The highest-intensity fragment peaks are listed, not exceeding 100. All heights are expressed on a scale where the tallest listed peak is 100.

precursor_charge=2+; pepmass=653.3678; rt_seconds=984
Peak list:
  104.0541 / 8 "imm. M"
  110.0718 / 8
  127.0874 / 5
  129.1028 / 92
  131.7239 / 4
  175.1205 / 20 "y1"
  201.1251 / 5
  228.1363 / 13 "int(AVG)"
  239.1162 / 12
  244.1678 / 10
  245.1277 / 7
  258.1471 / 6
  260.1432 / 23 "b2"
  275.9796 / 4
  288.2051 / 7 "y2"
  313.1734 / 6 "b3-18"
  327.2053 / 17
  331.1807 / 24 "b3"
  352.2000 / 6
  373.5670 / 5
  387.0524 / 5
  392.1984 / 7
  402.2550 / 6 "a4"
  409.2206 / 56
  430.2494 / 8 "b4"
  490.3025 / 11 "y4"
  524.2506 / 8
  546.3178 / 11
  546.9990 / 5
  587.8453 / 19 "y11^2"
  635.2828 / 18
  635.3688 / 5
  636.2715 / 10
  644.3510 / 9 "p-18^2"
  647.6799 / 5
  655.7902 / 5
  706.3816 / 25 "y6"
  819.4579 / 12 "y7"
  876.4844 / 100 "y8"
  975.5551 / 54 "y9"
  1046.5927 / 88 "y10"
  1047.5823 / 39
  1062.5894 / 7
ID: MKAVGITDTTLR, probability 0.99
Mass error: +6.8 ppm; Matched intensity: 54%; Bond coverage: 9 of 11; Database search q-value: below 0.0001

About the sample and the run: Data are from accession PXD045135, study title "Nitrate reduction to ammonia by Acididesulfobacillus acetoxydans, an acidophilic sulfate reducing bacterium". This one is from Acididesulfobacillus acetoxydans. Experimental condition: strain: DSM 29876; material: cells; medium: anoxic basal medium with glycerol and yeast extract; time: mid-exponential phase; treatment: sulfate as electron acceptor (20 mM sulfate). Protein digestion was performed with trypsin. Peptides were fragmented with HCD and the spectra were recorded on Orbitrap Exploris 480.